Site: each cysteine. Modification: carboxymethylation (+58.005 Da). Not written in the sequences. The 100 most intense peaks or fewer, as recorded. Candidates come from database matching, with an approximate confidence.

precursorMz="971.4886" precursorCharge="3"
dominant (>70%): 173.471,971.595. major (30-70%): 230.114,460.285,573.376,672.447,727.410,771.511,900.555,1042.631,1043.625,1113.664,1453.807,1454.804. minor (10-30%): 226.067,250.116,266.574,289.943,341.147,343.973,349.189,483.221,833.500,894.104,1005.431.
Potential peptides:
  SAAFPCISTGVFGYPNEAAAEVVLTALR | highly likely
Modified residues: only the fixed ones; Chemical formula: C131H202N32O41S; Calculated monoisotopic mass: 2911.4426 Da; Cleavages seen: 9 of 27
Annotated peaks: 230.114 b3, 341.147 int PNE, 460.285 y4, 483.221 int PNEAA, 573.376 y5, 672.447 y6, 727.410 y14²⁺, 771.511 y7, 900.555 y8, 1042.631 y10, 1043.625 y10 isotope, 1113.664 y11, 1453.807 y14, 1454.804 y14 isotope

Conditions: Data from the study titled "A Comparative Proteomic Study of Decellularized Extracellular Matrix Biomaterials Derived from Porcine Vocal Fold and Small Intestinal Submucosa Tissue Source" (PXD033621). The sample was sourced from Sus scrofa. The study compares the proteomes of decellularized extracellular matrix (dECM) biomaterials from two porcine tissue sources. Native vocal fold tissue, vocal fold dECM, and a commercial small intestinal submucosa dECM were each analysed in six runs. Experimental condition: material: vocal fold; treatment: decellularized. Digestion enzyme: trypsin. Acquisition was done on Orbitrap Fusion.